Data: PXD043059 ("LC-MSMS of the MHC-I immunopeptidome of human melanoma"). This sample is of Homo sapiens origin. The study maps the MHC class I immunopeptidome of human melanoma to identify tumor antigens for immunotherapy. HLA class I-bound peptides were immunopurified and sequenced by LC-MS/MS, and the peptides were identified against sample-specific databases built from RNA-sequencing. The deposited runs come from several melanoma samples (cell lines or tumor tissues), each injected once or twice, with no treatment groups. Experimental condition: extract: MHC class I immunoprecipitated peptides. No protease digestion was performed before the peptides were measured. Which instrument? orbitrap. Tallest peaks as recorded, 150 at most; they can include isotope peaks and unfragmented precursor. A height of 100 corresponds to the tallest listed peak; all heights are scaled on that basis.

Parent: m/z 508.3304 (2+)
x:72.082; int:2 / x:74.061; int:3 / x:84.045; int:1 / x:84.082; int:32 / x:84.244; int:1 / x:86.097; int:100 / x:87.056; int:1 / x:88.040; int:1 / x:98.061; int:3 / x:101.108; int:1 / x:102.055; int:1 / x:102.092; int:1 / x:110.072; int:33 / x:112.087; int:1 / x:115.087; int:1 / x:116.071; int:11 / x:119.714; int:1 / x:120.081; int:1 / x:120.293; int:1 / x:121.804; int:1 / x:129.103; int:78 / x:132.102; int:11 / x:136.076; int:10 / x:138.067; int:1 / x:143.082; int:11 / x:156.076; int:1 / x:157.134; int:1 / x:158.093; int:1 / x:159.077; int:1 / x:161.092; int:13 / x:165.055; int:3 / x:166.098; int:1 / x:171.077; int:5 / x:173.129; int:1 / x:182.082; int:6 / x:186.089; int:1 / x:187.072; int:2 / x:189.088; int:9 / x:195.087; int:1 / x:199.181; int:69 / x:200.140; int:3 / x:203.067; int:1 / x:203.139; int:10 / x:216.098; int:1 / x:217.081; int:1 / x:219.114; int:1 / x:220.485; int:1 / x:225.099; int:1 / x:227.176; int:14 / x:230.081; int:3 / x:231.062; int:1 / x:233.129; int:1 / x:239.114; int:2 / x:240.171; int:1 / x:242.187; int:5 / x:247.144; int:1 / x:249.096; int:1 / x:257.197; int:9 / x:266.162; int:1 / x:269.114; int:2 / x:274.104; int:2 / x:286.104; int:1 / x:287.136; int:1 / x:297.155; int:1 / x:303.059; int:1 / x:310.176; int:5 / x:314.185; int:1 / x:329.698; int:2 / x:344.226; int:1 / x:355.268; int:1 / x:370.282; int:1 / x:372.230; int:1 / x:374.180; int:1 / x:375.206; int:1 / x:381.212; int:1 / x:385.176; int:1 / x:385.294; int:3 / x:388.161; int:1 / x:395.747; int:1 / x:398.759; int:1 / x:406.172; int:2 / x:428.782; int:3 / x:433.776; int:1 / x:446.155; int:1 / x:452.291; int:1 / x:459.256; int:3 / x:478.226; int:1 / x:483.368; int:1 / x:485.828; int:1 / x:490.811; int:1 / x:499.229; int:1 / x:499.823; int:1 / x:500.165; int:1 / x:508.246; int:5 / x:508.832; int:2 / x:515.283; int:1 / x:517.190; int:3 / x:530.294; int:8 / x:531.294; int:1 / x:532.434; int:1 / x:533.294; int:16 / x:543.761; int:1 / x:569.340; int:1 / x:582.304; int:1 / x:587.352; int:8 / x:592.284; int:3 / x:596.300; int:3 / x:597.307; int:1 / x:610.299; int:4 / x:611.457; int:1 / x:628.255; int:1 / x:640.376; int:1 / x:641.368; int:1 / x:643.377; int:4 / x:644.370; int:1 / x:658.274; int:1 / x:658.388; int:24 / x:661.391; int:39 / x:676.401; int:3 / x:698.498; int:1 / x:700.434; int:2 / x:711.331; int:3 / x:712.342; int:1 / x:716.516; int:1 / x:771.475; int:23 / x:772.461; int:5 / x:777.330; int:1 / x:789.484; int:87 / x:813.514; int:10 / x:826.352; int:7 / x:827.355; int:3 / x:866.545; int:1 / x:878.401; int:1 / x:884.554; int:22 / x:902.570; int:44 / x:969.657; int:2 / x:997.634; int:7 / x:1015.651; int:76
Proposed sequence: LLKKKSDAL (0.99)
Mods: none
Elemental formula: C46H86N12O13
Calculated mass: 1014.6437 Da
Mass error: +2.5 ppm
Backbone bonds with an ion: 8 of 8
Source protein: V-type proton ATPase subunit D (ATP6V1D, Q9Y5K8)
Observed mass: 1014.646 Da
Annotation: y1 at 132.10, y2 at 203.14, y5 at 533.29, y6 at 661.39, y7 at 789.48, y8 at 902.57, b2 at 227.18, b3 at 355.27, b4 at 483.37, b4++ at 242.19, b5 at 611.46, b6 at 698.50, b7 at 813.51, b8 at 884.55, y5-H2O at 515.28, y6-H2O at 643.38, y6-NH3 at 644.37, y7-H2O at 771.48, y7-NH3 at 772.46, b8-H2O at 866.55, b8-H2O++ at 433.78, a2 at 199.18, precursor-NH3++ at 499.82, precursor at 1015.65, internal DA-CO at 159.08, internal DA at 187.07, internal SD at 203.07, internal KK at 257.20, internal SDA at 274.10, internal LKK at 370.28, internal KKK at 385.29, internal KKSD at 459.26, imm K-NH3 at 84.08, imm L/I at 86.10, imm D at 88.04, imm K at 101.11